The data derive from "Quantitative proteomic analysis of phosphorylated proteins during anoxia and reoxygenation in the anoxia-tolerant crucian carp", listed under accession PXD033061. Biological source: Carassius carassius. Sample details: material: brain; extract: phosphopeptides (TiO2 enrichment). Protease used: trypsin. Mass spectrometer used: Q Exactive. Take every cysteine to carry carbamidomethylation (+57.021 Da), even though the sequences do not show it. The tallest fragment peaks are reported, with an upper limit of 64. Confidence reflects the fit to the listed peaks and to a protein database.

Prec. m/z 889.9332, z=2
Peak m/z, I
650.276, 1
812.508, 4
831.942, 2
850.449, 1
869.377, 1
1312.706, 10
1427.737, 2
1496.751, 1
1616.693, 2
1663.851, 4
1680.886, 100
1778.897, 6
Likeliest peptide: ALS(ph)DQWADSVVVRPR - probable, 90%
Elemental formula: C74H120N23O26P
Share of listed intensity explained: 13%
Bond coverage: 3 of 14
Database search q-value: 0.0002
Stretches of unproven order: A1-S3, Q5-D8, S9-R15
Labelled peaks: 812.508 y7, 1312.706 y11, 1427.737 y12, 1496.751 y13-H3PO4, 869.377 b8-H3PO4